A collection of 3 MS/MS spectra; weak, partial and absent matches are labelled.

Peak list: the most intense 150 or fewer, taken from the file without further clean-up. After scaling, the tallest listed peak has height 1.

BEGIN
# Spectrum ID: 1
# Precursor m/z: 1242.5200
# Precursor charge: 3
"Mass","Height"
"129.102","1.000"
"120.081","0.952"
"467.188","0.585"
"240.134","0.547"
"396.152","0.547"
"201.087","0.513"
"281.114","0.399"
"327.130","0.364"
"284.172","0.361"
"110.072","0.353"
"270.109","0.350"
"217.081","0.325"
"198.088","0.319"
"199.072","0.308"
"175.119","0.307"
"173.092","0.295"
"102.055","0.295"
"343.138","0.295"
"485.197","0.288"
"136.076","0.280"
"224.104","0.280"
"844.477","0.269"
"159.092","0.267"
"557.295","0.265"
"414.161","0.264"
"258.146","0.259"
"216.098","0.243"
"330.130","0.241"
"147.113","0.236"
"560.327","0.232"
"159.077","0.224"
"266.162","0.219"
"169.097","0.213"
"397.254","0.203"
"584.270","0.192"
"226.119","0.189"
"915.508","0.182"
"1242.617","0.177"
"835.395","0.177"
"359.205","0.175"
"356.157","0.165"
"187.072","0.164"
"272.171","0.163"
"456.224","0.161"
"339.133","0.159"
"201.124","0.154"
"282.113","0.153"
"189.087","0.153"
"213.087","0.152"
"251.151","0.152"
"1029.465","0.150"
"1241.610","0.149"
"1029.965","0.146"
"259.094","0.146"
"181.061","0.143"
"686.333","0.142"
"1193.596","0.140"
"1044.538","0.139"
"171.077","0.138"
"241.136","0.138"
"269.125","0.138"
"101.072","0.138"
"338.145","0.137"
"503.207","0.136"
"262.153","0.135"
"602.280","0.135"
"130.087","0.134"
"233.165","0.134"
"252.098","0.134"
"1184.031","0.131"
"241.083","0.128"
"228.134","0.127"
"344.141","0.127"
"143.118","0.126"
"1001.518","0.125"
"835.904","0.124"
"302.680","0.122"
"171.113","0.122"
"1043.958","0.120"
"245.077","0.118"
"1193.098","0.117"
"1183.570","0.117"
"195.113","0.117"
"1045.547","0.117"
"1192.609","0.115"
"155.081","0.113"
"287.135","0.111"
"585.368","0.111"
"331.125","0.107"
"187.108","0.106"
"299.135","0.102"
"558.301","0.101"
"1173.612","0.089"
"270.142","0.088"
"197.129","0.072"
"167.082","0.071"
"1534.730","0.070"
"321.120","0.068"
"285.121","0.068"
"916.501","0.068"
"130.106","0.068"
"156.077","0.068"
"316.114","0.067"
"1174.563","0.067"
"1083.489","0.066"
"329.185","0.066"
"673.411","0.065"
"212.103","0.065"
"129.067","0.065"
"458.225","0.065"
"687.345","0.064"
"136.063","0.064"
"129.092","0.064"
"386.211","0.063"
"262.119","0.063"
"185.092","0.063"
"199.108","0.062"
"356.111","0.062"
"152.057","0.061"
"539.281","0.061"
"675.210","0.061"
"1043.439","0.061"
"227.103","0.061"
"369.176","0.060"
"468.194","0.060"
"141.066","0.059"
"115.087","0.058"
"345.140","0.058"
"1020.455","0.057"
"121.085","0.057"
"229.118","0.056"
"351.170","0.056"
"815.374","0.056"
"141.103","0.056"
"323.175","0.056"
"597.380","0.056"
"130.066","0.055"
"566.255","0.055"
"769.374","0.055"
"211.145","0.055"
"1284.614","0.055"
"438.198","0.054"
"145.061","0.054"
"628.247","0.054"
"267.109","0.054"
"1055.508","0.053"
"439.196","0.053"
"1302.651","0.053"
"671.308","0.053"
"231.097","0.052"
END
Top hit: ESAGSAVSESENWQTYEDGS(+79.97)DLEEEAGNLYLHK at M+1
Match confidence: about even, 40%
Also possible: ESAGSAVSESENWQT(+79.97)YEDGSDLEEEAGNLYLHK at M+1 [less likely, 15%]; ESAGSAVSES(+79.97)ENWQTYEDGSDLEEEAGNLYLHK at M+1 [less likely, 15%]; ESAGSAVS(+79.97)ESENWQTYEDGSDLEEEAGNLYLHK at M+1 [less likely, 10%]
The fragments leave the site open.
Peak assignments, assuming the first:
101.072	immonium Q
102.055	a1
110.072	immonium H
129.102	y1-H2O
130.087	y1-NH3
130.106	y1-H2O 13C
136.076	immonium Y
147.113	y1
159.092	immonium W
189.087	a2
198.088	SAG-H2O internal
199.072	b2-H2O
216.098	SAG internal
217.081	b2
240.134	SAV-H2O internal
241.136	SAV-H2O internal 13C
258.146	SAV internal
266.162	y2-H2O
270.109	b3-H2O
284.172	y2
287.135	AGSA internal
327.130	b4-H2O
330.130	EEA internal
331.125	SEN internal
345.140	b4
397.254	y3
414.161	b5-H2O
485.197	b6-H2O
503.207	b6
560.327	y4
584.270	b7-H2O
602.280	b7
671.308	b8-H2O
673.411	y5
844.477	y7
915.508	y8
1044.538	y9
1045.547	y9 13C
1173.612	y10
1284.614	y11-H2O
1302.651	y11

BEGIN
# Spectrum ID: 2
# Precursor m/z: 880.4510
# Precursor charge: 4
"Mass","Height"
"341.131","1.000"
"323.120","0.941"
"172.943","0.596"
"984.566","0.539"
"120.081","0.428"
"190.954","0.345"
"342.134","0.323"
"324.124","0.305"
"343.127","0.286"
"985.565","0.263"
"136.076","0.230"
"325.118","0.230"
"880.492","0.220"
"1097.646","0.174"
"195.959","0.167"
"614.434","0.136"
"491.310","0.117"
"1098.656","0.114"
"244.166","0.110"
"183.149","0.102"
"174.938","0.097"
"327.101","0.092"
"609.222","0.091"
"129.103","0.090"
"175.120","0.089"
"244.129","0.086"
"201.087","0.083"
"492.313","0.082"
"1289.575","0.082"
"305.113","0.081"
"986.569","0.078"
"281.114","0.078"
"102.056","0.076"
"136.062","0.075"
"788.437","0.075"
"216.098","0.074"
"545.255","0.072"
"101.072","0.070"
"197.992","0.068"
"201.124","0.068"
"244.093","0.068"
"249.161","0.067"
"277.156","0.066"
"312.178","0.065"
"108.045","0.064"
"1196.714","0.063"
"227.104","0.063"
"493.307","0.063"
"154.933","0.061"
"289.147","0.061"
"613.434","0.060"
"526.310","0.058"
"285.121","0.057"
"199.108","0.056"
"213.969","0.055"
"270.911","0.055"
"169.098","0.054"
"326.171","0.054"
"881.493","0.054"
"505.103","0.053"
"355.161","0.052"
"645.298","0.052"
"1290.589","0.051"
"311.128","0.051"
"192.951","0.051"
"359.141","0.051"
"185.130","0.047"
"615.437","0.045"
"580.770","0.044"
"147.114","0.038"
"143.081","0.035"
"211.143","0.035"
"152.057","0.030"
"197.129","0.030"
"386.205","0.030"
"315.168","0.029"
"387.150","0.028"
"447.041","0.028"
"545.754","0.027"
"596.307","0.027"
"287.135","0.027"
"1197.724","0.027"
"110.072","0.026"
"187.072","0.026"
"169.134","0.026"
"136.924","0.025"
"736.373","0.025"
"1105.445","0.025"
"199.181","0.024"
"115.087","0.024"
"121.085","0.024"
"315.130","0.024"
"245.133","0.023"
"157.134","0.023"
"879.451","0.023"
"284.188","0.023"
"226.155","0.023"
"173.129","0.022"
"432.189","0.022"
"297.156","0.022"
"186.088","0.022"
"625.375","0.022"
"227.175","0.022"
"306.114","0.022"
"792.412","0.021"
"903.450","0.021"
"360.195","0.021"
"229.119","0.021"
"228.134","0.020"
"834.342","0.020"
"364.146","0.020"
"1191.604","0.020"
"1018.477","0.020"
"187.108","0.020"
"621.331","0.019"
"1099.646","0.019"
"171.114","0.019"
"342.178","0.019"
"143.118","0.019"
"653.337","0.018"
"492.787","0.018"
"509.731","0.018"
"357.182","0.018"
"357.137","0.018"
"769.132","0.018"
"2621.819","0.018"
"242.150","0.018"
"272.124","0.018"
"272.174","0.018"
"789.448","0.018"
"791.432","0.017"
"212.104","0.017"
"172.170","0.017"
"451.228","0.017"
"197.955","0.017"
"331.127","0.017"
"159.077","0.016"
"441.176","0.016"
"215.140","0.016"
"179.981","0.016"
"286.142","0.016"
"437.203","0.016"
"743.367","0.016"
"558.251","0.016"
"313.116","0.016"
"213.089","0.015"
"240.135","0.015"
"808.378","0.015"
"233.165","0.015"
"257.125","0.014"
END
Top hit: IAPGS(+79.97)QVGLDAAELIYLAGDASQVLPVYVTIHR at M+2
Match confidence: about even, 45%
Also possible: IAPGS(+79.97)QVGLDAAELIYLAGDASQ(+0.98)VLPVYVTIHR at M+1 [about even, 40%]
The extra dalton could be deamidation or an isotope peak.
Peak assignments, assuming the first:
101.072	immonium Q
102.056	immonium E
110.072	immonium H
136.076	immonium Y
157.134	a2
175.120	y1
185.130	b2
312.178	y2
386.205	y6-NH3^2
492.787	y8^2
526.310	y4
625.375	y5
788.437	y6
903.450	b9
984.566	y8
985.565	y8 13C
986.569	y8 13C2
1018.477	b10
1097.646	y9
1098.656	y9 13C
1191.604	b13-H3PO4
1196.714	y10
1197.724	y10 13C
1289.575	b13
1290.589	b13 13C

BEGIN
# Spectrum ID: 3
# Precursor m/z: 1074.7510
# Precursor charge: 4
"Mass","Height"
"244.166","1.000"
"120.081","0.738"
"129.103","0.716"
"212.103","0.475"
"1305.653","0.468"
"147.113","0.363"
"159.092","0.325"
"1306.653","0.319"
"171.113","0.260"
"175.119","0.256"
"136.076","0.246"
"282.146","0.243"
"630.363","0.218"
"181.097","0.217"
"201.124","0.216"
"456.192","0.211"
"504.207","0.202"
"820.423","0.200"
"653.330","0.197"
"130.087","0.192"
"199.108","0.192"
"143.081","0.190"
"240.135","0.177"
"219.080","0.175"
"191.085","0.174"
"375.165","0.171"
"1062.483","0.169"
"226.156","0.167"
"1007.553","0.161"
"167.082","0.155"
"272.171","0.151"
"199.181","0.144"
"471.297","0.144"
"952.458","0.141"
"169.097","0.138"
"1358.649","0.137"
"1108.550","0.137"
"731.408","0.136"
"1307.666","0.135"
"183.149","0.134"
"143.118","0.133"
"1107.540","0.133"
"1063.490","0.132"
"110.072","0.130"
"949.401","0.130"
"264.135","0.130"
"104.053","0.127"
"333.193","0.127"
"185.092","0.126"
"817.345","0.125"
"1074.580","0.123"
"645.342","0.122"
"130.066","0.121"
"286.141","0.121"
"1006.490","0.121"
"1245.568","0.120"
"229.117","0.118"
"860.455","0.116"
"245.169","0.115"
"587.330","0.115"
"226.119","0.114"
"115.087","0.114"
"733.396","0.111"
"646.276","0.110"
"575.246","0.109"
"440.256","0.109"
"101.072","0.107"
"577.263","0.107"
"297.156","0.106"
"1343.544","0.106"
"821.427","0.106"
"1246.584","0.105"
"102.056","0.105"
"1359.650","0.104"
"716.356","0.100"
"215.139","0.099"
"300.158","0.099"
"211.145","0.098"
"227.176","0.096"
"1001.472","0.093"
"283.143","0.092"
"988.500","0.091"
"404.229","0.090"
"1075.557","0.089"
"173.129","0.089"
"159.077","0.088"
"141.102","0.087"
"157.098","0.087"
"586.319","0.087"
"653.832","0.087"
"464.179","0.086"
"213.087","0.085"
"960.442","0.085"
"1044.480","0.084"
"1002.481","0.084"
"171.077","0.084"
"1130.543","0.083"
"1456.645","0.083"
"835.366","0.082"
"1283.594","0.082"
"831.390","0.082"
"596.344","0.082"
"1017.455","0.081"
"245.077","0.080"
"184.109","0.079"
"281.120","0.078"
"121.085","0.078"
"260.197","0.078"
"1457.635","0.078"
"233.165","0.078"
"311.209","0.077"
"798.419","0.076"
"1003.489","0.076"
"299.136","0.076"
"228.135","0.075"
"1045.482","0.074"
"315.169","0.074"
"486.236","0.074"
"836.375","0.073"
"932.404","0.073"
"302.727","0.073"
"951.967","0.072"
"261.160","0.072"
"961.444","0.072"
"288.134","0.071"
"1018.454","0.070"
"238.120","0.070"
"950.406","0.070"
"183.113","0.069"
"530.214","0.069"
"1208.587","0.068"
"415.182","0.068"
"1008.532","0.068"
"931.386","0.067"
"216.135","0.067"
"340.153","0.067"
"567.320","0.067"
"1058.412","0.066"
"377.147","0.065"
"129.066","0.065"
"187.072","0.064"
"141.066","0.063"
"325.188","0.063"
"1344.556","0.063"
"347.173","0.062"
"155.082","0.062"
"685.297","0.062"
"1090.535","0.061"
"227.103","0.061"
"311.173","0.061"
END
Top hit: KS(+79.97)IEFEDEGIDLPNYEAAGNMSGVASALPTTWSFDNIPK at M+2
Match confidence: highly likely, 90%
Also possible: KS(+79.97)IEFEDEGIDLPN(+0.98)YEAAGNMSGVASALPTTWSFDNIPK at M+1 [less likely, 5%]; KS(+79.97)IEFEDEGIDLPNYEAAGN(+0.98)MSGVASALPTTWSFDNIPK at M+1 [less likely, 5%]
The extra dalton could be deamidation or an isotope peak.
Peak assignments, assuming the first:
102.056	immonium E
104.053	immonium M
120.081	immonium F
121.085	immonium F 13C
129.103	y1-H2O
130.087	y1-NH3
136.076	immonium Y
147.113	y1
159.092	immonium W
226.156	y2-H2O
228.135	GVA internal
244.166	y2
245.169	y2 13C
282.146	EGI-H2O internal
286.141	GID internal
300.158	EGI internal
311.209	b3-H3PO4
315.169	SGVA internal
325.188	LPN internal
375.165	PNY internal
377.147	FDN internal
415.182	DEGI internal
440.256	b4-H3PO4
464.179	SFDN internal
471.297	y4
486.236	PTTW internal
504.207	PNYE internal
575.246	PNYEA internal
586.319	y5
587.330	b5-H3PO4
653.330	y11^2
653.832	y11^2 13C
685.297	b5
716.356	b6-H3PO4
733.396	y6
820.423	y7
821.427	y7 13C
831.390	b7-H3PO4
960.442	b8-H3PO4
961.444	b8-H3PO4 13C
988.500	y8-H2O
1006.490	y8
1017.455	b9-H3PO4
1018.454	b9-H3PO4 13C
1058.412	b8
1090.535	y9-NH3
1107.540	y9
1108.550	y9 13C
1130.543	b10-H3PO4
1208.587	y10
1245.568	b11-H3PO4
1305.653	y11
1306.653	y11 13C
1307.666	y11 13C2
1343.544	b11
1344.556	b11 13C
1358.649	b12-H3PO4
1359.650	b12-H3PO4 13C
1456.645	b12

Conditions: The sample comes from Neurospora crassa. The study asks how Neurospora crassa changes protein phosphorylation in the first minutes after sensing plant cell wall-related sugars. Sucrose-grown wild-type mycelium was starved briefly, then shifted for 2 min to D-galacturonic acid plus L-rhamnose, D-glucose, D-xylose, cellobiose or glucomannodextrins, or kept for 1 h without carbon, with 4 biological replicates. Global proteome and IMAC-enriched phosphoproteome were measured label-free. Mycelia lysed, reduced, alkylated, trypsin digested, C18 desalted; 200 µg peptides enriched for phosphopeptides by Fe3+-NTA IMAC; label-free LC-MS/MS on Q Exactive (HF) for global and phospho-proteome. Sample details: strain: FGSC 2489; genotype: wild type; medium: Vogel's salts, pre-grown on 2% sucrose; treatment: D-glucose; dose: 2 mM; time: 2 minute; extract: IMAC phosphopeptide enrichment. Digested with trypsin.